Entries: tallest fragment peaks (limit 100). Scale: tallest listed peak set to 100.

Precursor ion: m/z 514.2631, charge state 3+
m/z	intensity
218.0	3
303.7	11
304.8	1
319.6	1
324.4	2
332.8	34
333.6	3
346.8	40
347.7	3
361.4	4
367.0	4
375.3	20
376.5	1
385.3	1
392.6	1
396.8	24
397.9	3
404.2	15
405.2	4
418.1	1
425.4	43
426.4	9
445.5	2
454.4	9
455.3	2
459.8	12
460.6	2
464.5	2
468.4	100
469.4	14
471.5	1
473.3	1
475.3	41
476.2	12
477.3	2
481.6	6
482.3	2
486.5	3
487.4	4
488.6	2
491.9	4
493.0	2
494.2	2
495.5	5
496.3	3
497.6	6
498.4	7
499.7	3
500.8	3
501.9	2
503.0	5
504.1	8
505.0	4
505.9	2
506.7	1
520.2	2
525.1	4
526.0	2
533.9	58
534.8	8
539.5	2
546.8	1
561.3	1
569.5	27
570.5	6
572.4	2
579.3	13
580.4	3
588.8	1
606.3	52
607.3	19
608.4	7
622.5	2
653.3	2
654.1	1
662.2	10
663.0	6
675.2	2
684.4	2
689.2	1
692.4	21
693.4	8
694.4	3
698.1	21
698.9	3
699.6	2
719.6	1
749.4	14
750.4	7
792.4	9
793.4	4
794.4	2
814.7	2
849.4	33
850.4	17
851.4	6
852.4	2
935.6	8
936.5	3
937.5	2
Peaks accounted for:
404.2 y_3 +WAK
475.3 y_4 +A
606.3 y_5 +M
303.7 y_5²⁺
792.4 y_6 +W
396.8 y_6²⁺
849.4 y_7 +G
425.4 y_7²⁺
579.3 b_5
692.4 b_6 +I
346.8 b_6²⁺
749.4 b_7 +G
375.3 b_7²⁺
935.6 b_8 +W
468.4 b_8²⁺
533.9 b_9²⁺ +M
569.5 b_10²⁺ +A
662.2 b_11²⁺ +W
698.1 b_12²⁺ +A
405.2 y_3 isotope
476.2 y_4 isotope
580.4 b_5 isotope
607.3 y_5 isotope
693.4 b_6 isotope
750.4 b_7 isotope
793.4 y_6 isotope
850.4 y_7 isotope
936.5 b_8 isotope
Interpretation: VHVQDIGWMAWAK (near certain, 99%)
Formula: C72H105N19O17S
Mass error: +1.2 ppm
Intensity explained: 70%
Bonds covered: 8 of 12
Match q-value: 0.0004
Measured neutral mass: 1539.767 Da

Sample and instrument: The study covers Streptococcus agalactiae FSL S3-026 and Streptococcus dysgalactiae subsp. equisimilis SK1249. The digestion used trypsin. Fragment tolerance: 0.5 m/z.